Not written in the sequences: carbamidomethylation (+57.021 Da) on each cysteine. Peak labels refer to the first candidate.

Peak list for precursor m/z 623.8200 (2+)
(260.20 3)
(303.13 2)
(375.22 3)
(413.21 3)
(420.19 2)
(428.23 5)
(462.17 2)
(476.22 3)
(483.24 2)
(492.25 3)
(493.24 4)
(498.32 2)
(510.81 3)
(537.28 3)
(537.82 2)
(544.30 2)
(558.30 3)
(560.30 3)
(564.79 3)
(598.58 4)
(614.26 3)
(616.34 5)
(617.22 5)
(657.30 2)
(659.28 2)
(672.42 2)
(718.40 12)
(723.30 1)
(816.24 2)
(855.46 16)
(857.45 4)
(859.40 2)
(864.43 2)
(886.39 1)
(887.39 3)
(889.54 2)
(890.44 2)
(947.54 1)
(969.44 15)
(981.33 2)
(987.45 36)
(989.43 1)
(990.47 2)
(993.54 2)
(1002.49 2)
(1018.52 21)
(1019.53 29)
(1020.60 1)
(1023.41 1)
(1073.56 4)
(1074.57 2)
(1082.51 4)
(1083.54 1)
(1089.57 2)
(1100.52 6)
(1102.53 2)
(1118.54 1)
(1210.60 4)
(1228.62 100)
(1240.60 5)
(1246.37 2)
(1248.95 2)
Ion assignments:
260.20	y2
375.22	y3
718.40	y5
855.46	y6
428.23	y6(2+)
1018.52	y7
987.45	b7
1100.52	b8
969.44	b7-H2O
1082.51	b8-H2O
Assignment: EVYHEK[+86.0368]DIK
P(correct): 0.90
Calculated monoisotopic mass: 1245.6241 Da | Share of listed intensity explained: 33% | Bonds covered: 6 of 8 | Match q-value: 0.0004 | Protein: Procollagen-lysine,2-oxoglutarate 5-dioxygenase 2 (Plod2, Q9R0B9) | Residues: 336-344 | Organism: Mus musculus | Neutral mass: 1245.625 Da | Order not fixed by the main ion series: E1-V2, E5-K6

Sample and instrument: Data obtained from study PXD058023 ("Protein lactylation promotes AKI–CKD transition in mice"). Taxon: Mus musculus. Experimental condition: material: kidney. The enzyme used for digestion was trypsin. Recorded on timsTOF Pro. Multiply charged fragments may be listed at their singly charged m/z, since the data were charge-deconvoluted.